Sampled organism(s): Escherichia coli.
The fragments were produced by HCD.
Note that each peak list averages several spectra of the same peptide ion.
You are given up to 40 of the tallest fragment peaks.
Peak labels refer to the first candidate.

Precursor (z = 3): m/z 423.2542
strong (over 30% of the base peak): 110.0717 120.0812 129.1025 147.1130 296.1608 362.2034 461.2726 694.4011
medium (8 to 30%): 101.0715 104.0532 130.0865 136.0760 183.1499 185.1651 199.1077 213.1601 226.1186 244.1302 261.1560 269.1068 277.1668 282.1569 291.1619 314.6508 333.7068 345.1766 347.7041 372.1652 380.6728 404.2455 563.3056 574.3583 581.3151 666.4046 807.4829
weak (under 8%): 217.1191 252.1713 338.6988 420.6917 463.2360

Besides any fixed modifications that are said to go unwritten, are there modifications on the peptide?
No, none to report.

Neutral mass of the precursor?
With 1.00728 as the proton mass, (m/z − 1.00728) × 3 = 1266.741 Da.

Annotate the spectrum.
147.1130 [y1], 261.1560 [y2], 362.2034 [y3], 461.2726 [y4], 574.3583 [y5], 581.3151 [b5], 291.1619 [b5++], 694.4011 [b6], 347.7041 [b6++], 807.4829 [b7], 404.2455 [b7++], 129.1025 [y1-H2O], 130.0865 [y1-NH3], 244.1302 [y2-NH3], 345.1766 [y3-NH3], 563.3056 [b5-H2O], 282.1569 [b5-H2O++], 338.6988 [b6-H2O++], 666.4046 [a6], 185.1651 [int(LV-CO)], 213.1601 [int(LV)], 110.0717 [Imm-H]

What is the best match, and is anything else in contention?
#1 HRVSTLLVTNK (99%)

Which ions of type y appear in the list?
y1, y2, y3, y4 and y5.